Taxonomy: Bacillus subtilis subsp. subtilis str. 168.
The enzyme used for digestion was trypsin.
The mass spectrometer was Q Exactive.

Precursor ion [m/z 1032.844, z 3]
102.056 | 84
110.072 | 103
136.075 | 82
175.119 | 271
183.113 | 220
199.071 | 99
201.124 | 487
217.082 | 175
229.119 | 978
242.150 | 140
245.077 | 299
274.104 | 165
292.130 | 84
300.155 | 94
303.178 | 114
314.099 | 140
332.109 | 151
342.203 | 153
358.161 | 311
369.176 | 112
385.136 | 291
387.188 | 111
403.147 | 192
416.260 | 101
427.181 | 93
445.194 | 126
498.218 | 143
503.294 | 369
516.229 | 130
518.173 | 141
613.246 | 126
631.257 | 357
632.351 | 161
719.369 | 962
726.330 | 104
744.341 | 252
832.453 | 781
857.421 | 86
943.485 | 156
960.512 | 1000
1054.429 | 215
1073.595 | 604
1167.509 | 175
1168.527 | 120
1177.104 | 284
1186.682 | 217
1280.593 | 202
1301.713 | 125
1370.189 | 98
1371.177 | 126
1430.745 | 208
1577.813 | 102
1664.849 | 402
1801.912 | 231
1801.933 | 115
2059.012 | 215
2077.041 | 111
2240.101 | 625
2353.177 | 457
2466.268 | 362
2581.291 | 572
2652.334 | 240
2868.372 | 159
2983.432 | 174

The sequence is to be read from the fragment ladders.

Neutral mass 3095.510 Da (precursor m/z 1032.844, 3+).

y-ion ladder, read starting at the C-terminus, from H2O plus a proton (19.018):
y1 175.119: +156.101 = R
y2 303.178: +128.059 = Q
y3 416.260: +113.082 = L/I
y4 503.294: +87.034 = S
y6 719.369: +216.075 = a gap consistent with C + L/I, or D + T, or E + S
y7 832.453: +113.084 = L/I
y8 960.512: +128.059 = Q
y9 1073.595: +113.083 = L/I
y10 1186.682: +113.087 = L/I
y11 1301.713: +115.031 = D
y12 1430.745: +129.032 = E
y13 1577.813: +147.068 = F
y14 1664.849: +87.036 = S
y15 1801.912: +137.063 = H
y17 2077.041: +275.129 = a gap consistent with F + Q, or K + M(+15.99)
y18 2240.101: +163.060 = Y
y19 2353.177: +113.076 = L/I
y20 2466.268: +113.091 = L/I
y21 2581.291: +115.023 = D
y22 2652.334: +71.043 = A
y? 2983.432: +331.098 = a stretch that the mass alone does not identify
From the last y ion to the intact peptide (MH+): 113.09 = L/I

b ladder as read from the N-terminus, with a proton (1.007) as the base:
b2 229.119: +228.112 = a gap consistent with D + L/I, or E + V, or M + P
b3 358.161: +129.042 = E
b4 445.194: +87.033 = S
b5 516.229: +71.035 = A
b6 631.257: +115.028 = D
b7 744.341: +113.084 = L/I
b8 857.421: +113.080 = L/I

Joining the ladders at b 229.119 and y 2983.432: 115.03 = D

Together the steps give LDESADLLY{275.129}HSFEDLLQL{216.075}SLQR, with each open stretch written as its mass. L is written for L/I.

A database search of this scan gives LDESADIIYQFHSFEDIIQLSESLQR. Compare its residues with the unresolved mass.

- QF: calculated 275.127, observed 275.129
- SE: calculated 216.075, observed 216.075
Total: 3095.509 Da calculated, 3095.510 Da from the precursor.

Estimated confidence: near certain, 99%
Marked peaks:
Imm-E	102.056
Imm-H	110.072
Imm-Y	136.075
y(1)	175.119
ES-H2O internal	199.071
a(2)	201.124
ES internal	217.082
b(2)	229.119
IQ internal	242.150
DE internal	245.077
SAD internal	274.104
YQ internal	292.130
ADI internal	300.155
y(2)	303.178
DES-H2O internal	314.099
DES internal	332.109
DII internal	342.203
b(3)	358.161
SADI internal	387.188
DESA internal	403.147
y(3)	416.260
b(4)-H2O	427.181
b(4)	445.194
b(5)-H2O	498.218
y(4)	503.294
b(5)	516.229
b(6)-H2O	613.246
b(6)	631.257
y(6)	719.369
b(7)-H2O	726.330
b(7)	744.341
y(7)	832.453
b(8)	857.421
y(8)-NH3	943.485
y(8)	960.512
y(9)	1073.595
y(19)²⁺	1177.104
y(10)	1186.682
y(11)	1301.713
y(23)²⁺	1370.189
y(12)	1430.745
y(13)	1577.813
y(14)	1664.849
y(15)	1801.912
y(17)-H2O	2059.012
y(17)	2077.041
y(18)	2240.101
y(19)	2353.177
y(20)	2466.268
y(21)	2581.291
y(22)	2652.334
y(25)	2983.432